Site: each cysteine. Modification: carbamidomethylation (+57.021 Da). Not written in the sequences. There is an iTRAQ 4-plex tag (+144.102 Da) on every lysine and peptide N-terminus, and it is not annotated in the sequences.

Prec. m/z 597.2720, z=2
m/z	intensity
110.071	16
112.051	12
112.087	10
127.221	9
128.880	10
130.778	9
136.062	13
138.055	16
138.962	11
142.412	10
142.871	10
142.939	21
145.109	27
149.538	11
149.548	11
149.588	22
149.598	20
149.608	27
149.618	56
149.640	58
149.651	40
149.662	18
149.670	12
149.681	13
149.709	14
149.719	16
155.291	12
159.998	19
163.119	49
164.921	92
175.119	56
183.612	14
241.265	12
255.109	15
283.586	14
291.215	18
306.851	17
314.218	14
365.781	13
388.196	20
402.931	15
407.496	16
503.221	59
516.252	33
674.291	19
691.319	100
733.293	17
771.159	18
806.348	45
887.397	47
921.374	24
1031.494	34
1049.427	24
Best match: QDN[Deamidated]QMQER, near certain
Chemical formula: C43[13C]3H76N15[15N]O19S | Mass error: +2.5 ppm | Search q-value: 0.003 | Protein match: Testis-expressed protein 54 (Tex54, G3UW99) | Precursor neutral mass: 1192.529 Da
Annotated peaks: y5 691.319; b3 503.221; y1 175.119; y6 806.348; intact tag 145.109; y7 921.374; b2 388.196; y5-NH3 674.291; Imm-R-NH3 112.087

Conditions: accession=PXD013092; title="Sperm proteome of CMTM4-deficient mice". The sample comes from Mus musculus. Conditions of this sample: material: sperm; itraq mix: Cmtm4 knockout and wild type. The digest was prepared with trypsin. The data come from Q Exactive.